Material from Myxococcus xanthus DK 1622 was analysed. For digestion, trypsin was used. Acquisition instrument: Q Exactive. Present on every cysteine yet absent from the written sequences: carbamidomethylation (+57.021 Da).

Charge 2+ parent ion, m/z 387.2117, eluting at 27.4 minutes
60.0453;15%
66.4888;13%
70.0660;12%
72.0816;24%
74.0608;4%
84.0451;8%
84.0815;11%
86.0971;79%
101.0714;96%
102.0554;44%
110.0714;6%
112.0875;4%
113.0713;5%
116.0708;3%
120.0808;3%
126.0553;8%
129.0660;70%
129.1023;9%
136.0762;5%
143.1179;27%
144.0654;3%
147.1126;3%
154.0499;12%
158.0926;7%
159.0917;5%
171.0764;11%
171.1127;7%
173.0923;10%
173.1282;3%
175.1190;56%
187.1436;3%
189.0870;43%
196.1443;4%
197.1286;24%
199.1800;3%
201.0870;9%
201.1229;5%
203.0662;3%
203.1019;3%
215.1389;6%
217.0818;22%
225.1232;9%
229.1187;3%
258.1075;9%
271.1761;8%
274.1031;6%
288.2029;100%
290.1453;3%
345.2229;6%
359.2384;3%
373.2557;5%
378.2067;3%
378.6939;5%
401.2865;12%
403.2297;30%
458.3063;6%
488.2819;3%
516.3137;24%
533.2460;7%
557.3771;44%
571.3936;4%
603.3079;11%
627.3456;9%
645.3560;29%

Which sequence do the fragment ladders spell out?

Converting the precursor at m/z 387.2117 (2+) to neutral mass gives 772.409 Da.

y ions in order from the C-terminus, measured from water plus a proton (19.018):
y1 175.1190: +156.1012 = R
y2 288.2029: +113.0839 = L/I
y3 403.2297: +115.0268 = D
y4 516.3137: +113.0840 = L/I
y5 645.3560: +129.0423 = E
Gap between the last y ion and the whole peptide (MH+): 128.06 = possibly Q, or A + G

b-ion series, N-terminus onward, starting at 1.007 (a proton):
b 129.0660: +128.0587 = possibly Q, or A + G
b 258.1075: +129.0415 = E

Result: [128.0587 Da]ELDLR, incomplete where a mass is shown. Mass does not tell L from I, so L stands for either.

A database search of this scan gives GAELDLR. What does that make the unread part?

GA accounts for the 128.0587 gap (calc. 128.059).
Total: 772.408 Da calculated, 772.409 Da from the precursor.

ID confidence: 99%
Assignments: 175.1190 y1+, 288.2029 y2+, 403.2297 y3+, 516.3137 y4+, 645.3560 y5+, 129.0660 b2+, 258.1075 b3+, 158.0926 y1-NH3+, 271.1761 y2-NH3+, 627.3456 y5-H2O+, 101.0714 a2+, 378.2067 precursor-H2O++, 378.6939 precursor-NH3++, 173.0923 int(AE-CO), 201.0870 int(AE), 201.1229 int(LD-CO), 229.1187 int(LD), 84.0451 immonium E-H2O, 86.0971 immonium L/I, 102.0554 immonium E, 112.0875 immonium R-NH3